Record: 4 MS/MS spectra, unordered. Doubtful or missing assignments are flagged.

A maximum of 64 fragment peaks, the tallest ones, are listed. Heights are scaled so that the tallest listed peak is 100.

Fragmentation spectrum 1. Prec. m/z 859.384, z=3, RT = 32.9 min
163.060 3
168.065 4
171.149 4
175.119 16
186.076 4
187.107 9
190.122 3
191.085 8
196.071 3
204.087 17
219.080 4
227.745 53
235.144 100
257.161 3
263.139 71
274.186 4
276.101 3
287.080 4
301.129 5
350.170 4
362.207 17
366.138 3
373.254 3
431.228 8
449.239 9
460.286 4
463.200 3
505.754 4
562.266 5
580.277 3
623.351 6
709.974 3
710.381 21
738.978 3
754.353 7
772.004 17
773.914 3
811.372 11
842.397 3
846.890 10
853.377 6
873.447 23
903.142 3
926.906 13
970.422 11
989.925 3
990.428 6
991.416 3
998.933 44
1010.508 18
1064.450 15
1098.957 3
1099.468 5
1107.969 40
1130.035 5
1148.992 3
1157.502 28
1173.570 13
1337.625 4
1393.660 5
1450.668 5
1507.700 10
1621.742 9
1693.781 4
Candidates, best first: {"YVVSMGSC(+57.02)ANGGGYYHYSYSVVR": "99%"}
Residues the ladder does not order: Y1-V2, G13-Y14
What each peak is:
a2+	235.144
b2+	263.139
y18++	998.933
y20++	1107.969
y21++	1157.502
y7+	873.447
y6+	710.381
y8+	1010.508
y21+++	772.004
b3+	362.207
y1+	175.119
y19++	1064.450
y9+	1173.570
y16++	926.906
y14++	811.372
y17++	970.422
y13+	1507.700
y15++	846.890
b4+	449.239
VS internal	187.107
y14+	1621.742
SM-CO internal	191.085
b4-H2O+	431.228
y13++	754.353
y5+	623.351
precursor-H2O+++	853.377
y18-NH3++	990.428
y20-NH3++	1099.468
YH internal	301.129
y11+	1393.660
b5-H2O+	562.266
y12+	1450.668
y4+	460.286
y2+	274.186
SM internal	219.080
y8++	505.754
YSV internal	350.170
b5+	580.277
y18-H2O++	989.925
y3+	373.254
y21-NH3++	1148.992
SMG internal	276.101
y2-NH3+	257.161
y20+++	738.978
y20-H2O++	1098.957

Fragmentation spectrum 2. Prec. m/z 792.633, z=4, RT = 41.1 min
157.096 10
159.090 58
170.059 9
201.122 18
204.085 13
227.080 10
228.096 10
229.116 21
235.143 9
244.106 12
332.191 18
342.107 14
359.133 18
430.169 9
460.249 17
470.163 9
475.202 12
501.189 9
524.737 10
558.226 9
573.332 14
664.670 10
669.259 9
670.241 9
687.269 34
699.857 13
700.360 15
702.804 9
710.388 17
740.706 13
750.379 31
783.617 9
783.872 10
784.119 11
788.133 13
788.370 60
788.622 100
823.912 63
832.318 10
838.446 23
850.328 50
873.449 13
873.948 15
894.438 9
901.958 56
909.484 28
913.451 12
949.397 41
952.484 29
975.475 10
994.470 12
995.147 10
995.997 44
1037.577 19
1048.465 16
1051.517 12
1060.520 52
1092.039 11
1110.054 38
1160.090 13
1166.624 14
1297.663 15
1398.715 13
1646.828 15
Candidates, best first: {"WGDAGAEYVVESTGVFTTMEKAGAHLQGGAK": "99%"}
Residues the ladder does not order: G23-A24, G28-K31
What each peak is:
precursor-NH3++++ isotope	788.622
y16++	823.912
precursor-NH3++++	788.370
imm W	159.090
y18++	901.958
y21++	1060.520
b8+	850.328
y20++	995.997
b9+	949.397
y22++	1110.054
b7+	687.269
y15++	750.379
y19++	952.484
y10+	909.484
y9+	838.446
VE internal	229.116
y11+	1037.577
b3+	359.133
y4+	332.191
y2-NH3+	201.122
y7+	710.388
y5+	460.249
b10+	1048.465
y13+	1297.663
y17++ isotope	873.948
y14++ isotope	700.360
y16+	1646.828
y12+	1166.624
y6+	573.332
precursor-H2O++++	788.133
y14+	1398.715
y17++	873.449
y14++	699.857
b2+	244.106
y21-H2O++	1051.517
y27+++	913.451
y30+++	994.470
y29+++	975.475
b8-H2O+	832.318
GV internal	157.096
b4+	430.169
b7-H2O+	669.259
y26+++	894.438
b6+	558.226

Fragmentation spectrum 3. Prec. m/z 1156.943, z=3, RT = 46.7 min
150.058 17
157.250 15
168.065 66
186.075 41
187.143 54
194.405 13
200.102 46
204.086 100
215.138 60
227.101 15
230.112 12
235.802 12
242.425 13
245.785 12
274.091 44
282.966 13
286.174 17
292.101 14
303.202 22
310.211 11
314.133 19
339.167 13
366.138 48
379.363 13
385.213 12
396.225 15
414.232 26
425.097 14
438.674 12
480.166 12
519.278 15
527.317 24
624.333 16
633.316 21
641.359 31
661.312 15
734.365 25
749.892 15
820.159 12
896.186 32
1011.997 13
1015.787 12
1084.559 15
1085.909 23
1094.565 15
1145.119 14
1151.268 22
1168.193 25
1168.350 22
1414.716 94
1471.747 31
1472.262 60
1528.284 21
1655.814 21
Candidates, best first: {"TLAQLNPESSLFIIASKTFTTQETITNAETAK": "90%"}
Residues the ladder does not order: T1-L2, P7-F12, I13-K17, T18-I25, A28-K32
What each peak is:
y26++	1414.716
b2+	215.138
a2+	187.143
y27++	1471.747
b6+	641.359
b4+	414.232
y7+	734.365
b5+	527.317
precursor-NH3+++	1151.268
y28++	1528.284
y15+	1655.814
y6+	633.316
PES internal	314.133
b3+	286.174
b6-NH3+	624.333
y20++	1084.559
y5+	519.278
PESSLF internal	661.312
b4-H2O+	396.225

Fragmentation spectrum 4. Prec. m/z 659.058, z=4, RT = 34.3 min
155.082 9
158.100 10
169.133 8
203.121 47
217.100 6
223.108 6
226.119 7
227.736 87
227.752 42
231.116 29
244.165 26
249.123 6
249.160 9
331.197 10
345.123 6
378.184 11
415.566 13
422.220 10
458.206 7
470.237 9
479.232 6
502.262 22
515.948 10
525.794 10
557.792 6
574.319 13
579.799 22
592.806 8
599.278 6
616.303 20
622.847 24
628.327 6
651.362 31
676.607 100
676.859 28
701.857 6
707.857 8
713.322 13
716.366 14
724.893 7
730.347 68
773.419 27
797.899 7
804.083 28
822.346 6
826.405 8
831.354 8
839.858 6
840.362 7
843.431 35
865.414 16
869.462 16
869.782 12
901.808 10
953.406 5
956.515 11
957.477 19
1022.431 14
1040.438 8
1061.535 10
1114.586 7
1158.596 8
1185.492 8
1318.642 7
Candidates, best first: no reliable match

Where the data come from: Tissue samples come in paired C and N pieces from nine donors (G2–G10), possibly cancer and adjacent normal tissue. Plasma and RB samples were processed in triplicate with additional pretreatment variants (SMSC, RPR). enzyme=trypsin. The fragmentation method was HCD.